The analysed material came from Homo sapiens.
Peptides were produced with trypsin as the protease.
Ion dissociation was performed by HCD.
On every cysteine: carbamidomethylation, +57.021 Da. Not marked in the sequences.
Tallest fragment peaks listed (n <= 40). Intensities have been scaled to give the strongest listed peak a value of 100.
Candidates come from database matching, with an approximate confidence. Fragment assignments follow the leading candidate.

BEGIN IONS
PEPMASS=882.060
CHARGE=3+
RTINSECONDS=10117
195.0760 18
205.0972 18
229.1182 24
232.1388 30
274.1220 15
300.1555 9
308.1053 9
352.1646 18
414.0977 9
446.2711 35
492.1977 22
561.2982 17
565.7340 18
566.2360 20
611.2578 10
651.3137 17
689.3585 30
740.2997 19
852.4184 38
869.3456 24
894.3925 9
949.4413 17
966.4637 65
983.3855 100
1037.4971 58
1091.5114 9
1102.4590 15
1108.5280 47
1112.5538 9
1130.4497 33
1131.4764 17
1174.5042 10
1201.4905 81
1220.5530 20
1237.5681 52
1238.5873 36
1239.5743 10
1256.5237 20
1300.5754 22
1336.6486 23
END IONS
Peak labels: 232.1388 -> y2+ | 446.2711 -> y4+ | 561.2982 -> y5+ | 689.3585 -> y6+ | 852.4184 -> y7+ | 966.4637 -> y8+ | 1037.4971 -> y9+ | 1108.5280 -> y10+ | 1237.5681 -> y11+ | 1336.6486 -> y12+ | 949.4413 -> y8-NH3+ | 1091.5114 -> y10-NH3+ | 1220.5530 -> y11-NH3+ | 274.1220 -> a2+ | 229.1182 -> int(VE) | 300.1555 -> int(AVE)
Leading candidate: (ac)-QMREMEENFAVEAANYQDTIGR
Est. probability: 90%
Lower-ranked matches: nothing close
Formula: C110H170N32O40S2 | Backbone bonds with an ion: 10 of 21 | Source protein: Vimentin (VIM, P08670) | Observed mass: 2643.158 Da | Residues whose order the peaks leave open: Q1-A10, T19-I20, G21-R22